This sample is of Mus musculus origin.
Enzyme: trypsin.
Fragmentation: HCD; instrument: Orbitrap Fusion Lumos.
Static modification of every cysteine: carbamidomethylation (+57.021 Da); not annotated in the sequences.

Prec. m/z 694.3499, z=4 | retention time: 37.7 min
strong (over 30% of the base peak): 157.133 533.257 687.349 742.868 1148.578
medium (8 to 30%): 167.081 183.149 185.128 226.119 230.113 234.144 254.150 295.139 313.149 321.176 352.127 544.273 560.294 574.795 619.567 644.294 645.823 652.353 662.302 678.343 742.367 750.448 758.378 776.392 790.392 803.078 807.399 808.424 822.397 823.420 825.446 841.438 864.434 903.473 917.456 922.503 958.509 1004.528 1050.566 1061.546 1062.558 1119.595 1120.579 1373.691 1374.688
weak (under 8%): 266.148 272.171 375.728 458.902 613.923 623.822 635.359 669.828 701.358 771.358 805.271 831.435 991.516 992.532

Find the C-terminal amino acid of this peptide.
Lysine, i.e. K.

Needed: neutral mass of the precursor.
Taking the proton mass 1.00728 off the m/z and then multiplying by 4 gives 2773.370 Da.

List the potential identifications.
1. ALS(ph)PQRPLTTQQPQSGTLKEPDSSK [very strong]

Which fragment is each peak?
687.349: y13^2+, 157.133: a2, 533.257: y5, 1148.578: y11, 742.868: y14-NH3^2+, 1374.688: y13 M+1, 1373.691: y13, 226.119: PQ internal, 321.176: y3, 808.424: y22^3+, 790.392: y7, 678.343: y13-H2O^2+, 662.302: y6, 254.150: b3-H3PO4, 352.127: b3, 230.113: TQ internal, 185.128: b2, 742.367: y14-H2O^2+, 652.353: b12-H3PO4^2+, 903.473: y8, 644.294: y6-H2O, 574.795: y11^2+, 295.139: PQS-H2O internal, 1062.558: y10 M+1, 1061.546: y10, 313.149: PQS internal, 1004.528: y9, 234.144: y2, 635.359: b6-H3PO4, 701.358: b12^2+

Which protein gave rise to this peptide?
Synapsin-2 (Syn2, Q64332), residues 424 to 448.

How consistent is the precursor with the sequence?
Calculated m/z: 694.3485; error: +2.1 ppm.

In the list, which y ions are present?
y2, y3, y5, y6, y7, y8, y9, y10, y11, y13 and y22.